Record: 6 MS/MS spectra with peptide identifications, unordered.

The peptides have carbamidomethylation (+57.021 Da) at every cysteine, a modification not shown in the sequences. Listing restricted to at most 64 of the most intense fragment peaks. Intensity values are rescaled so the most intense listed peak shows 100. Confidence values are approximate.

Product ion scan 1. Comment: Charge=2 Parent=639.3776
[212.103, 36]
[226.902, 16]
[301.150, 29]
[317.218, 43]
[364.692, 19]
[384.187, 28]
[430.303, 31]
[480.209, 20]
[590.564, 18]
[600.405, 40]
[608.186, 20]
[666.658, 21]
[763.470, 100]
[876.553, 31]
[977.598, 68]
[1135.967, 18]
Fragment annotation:
317.218  y(3) +GIK
430.303  y(4) +L
600.405  y(6) +GI
763.470  y(7) +Y
876.553  y(8) +I
977.598  y(9) +T
301.150  b(3) +TAQ
384.187  b(4)-H2O
Shortlist:
1) TAQTIYGILGIK (0.99)

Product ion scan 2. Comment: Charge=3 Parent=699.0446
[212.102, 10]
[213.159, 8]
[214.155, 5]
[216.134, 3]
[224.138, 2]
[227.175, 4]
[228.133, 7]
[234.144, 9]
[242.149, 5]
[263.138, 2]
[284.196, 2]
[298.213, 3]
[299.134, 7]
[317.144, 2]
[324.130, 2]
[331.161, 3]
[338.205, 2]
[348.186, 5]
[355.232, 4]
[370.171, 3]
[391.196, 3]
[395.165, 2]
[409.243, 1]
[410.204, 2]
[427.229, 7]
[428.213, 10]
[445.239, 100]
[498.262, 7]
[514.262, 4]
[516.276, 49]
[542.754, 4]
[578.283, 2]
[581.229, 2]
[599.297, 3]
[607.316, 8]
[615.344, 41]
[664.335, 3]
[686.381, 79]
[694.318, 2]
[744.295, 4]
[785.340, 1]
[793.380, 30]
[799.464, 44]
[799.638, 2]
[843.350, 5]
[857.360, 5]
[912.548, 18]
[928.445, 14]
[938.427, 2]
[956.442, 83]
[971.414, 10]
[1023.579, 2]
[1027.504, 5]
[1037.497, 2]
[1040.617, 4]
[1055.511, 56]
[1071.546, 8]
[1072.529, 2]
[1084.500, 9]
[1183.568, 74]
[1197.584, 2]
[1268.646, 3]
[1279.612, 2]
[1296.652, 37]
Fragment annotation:
234.144  y(2) +SK
348.186  y(3) +N
445.239  y(4) +P
516.276  y(5) +A
615.344  y(6) +V
686.381  y(7) +A
799.464  y(8) +I
912.548  y(9) +L
213.159  b(2) +VL
284.196  b(3) +A
607.316  b(6) +DHA
664.335  b(7) +G
793.380  b(8) +E
956.442  b(9) +Y
1055.511  b(10) +V
1183.568  b(11) +Q
1296.652  b(12) +L
216.134  y(2)-H2O
331.161  y(3)-NH3
427.229  y(4)-H2O
428.213  y(4)-NH3
498.262  y(5)-H2O
1023.579  y(10)-NH3
938.427  b(9)-H2O
1037.497  b(10)-H2O
928.445  a(9)
212.102  internal PN
214.155  internal QL-CO
227.175  internal LI
228.133  internal VQ
242.149  internal QL
263.138  internal YV
298.213  internal LIA
299.134  internal PNS
324.130  internal ADH
355.232  internal QLI
370.171  internal APNS
391.196  internal YVQ
395.165  internal ADHA
Shortlist:
1) VLADHAGEYVQLIAVAPNSK (0.99)

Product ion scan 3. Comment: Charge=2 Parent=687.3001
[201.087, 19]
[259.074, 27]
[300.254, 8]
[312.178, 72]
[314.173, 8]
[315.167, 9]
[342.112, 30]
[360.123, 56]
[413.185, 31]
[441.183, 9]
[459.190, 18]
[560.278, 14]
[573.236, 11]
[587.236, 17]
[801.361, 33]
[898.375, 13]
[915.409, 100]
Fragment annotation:
312.178  y(2) +HR
587.236  y(4) +CD
801.361  y(6) +IT
259.074  b(2) +(pyro)-QM(ox)
573.236  b(5) +NVT
315.167  internal NVT
Shortlist:
1) (pyro)-QM(ox)NVTITCDHR (0.90)

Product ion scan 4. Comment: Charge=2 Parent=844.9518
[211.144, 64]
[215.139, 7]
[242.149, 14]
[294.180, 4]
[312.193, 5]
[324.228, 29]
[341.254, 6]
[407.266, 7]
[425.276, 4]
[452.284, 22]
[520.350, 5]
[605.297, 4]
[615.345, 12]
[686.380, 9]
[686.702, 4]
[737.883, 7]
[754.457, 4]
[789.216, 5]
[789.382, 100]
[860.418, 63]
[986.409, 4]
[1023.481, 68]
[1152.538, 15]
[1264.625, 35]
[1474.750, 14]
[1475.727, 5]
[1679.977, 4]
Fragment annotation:
605.297  y(5)
789.382  y(7) +PS
860.418  y(8) +A
1023.481  y(9) +Y
1264.625  y(11) +LQ
1474.750  y(13) +PL
737.883  y(13)++
215.139  b(2) +TI
312.193  b(3) +P
425.276  b(4) +L
294.180  b(3)-H2O
407.266  b(4)-H2O
520.350  b(5)-H2O
211.144  internal IP
242.149  internal LQ
324.228  internal IPL
452.284  internal PLLQ
615.345  internal PLLQY
686.380  internal PLLQYA
Shortlist:
1) TIPLLQYAPSSQNTR (0.99)

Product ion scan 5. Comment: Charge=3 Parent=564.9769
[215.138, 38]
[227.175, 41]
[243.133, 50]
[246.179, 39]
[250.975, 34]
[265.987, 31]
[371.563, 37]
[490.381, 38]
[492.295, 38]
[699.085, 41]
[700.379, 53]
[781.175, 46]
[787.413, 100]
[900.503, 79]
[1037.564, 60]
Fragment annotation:
246.179  y(2) +VK
700.379  y(6)
787.413  y(7) +S
900.503  y(8) +L
1037.564  y(9) +H
215.138  internal EL-CO
227.175  internal LL
243.133  internal EL
Shortlist:
1) TAELLQHLSPEDLVK (0.90)

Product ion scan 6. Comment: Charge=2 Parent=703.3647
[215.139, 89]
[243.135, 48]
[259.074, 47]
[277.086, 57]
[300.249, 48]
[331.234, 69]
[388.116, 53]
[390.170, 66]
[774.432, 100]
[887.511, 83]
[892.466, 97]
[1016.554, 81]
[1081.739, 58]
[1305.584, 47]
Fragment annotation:
331.234  y(3) +AIK
774.432  y(7)
887.511  y(8) +L
1016.554  y(9) +E
243.135  b(2) +IE
390.170  b(3) +M(ox)
215.139  a(2)
259.074  internal EM(ox)-H2O
277.086  internal EM(ox)
Shortlist:
1) IEM(ox)ELNSLEAIK (0.90)

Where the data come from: Species in the dataset: Synechococcus sp. and Picosynechococcus sp. PCC 7002. APEX2 proximity labelling was used to map the thylakoid lumen proteome of the cyanobacterium Synechococcus sp. PCC 7002. Biotinylated proteins from cells expressing lumen-targeted PsbU-APEX2 were compared with those from cells expressing cytoplasmic GFP-APEX2 (two independent samples each) by label-free proteomics. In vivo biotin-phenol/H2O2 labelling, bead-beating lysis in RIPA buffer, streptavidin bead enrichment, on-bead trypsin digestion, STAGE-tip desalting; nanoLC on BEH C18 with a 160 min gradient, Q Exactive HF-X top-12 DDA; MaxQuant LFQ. Proteolysis was carried out with trypsin. Instrument used: Q Exactive HF-X. The peak lists were processed by MaxQuant, which moves fragments of known charge to their 1+ m/z.